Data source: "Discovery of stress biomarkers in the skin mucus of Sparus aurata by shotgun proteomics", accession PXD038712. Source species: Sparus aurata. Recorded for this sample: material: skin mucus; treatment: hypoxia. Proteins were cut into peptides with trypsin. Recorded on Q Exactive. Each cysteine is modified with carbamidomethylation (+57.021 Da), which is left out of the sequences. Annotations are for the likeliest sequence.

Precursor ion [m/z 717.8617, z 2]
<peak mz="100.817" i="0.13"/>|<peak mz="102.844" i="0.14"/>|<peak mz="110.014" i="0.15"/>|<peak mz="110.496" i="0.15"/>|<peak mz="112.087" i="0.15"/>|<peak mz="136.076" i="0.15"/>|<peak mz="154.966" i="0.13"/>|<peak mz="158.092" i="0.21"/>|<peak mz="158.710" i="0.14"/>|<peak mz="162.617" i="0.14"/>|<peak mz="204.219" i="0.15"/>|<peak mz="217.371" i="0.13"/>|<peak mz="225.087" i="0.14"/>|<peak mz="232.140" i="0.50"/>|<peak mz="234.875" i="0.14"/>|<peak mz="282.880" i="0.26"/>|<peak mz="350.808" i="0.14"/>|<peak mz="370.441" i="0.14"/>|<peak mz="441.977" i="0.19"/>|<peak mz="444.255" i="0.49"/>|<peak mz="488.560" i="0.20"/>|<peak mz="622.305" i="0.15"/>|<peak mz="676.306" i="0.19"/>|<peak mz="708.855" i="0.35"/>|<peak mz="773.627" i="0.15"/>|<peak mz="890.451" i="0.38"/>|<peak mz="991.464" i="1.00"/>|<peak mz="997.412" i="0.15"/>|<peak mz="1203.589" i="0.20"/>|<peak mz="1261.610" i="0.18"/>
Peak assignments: 232.140 y2 +GR, 676.306 y6, 991.464 y9 +PAF, 444.255 b4, 890.451 b8, 1203.589 b11 +PSE, 158.092 y1-NH3, 708.855 parent-H2O 2+, 112.087 R-NH3 immonium
Peptide call: LSSRPAFMPSEGR
Probability correct: 90%
Lower-ranked matches: none close
Formula: C61H99N19O19S; Bond coverage: 4 of 12; Source protein: Actinin alpha 4 (ACTN4, A0A671W9K9); Position in protein: 422-434; Taxon: Sparus aurata; Neutral mass: 1433.709 Da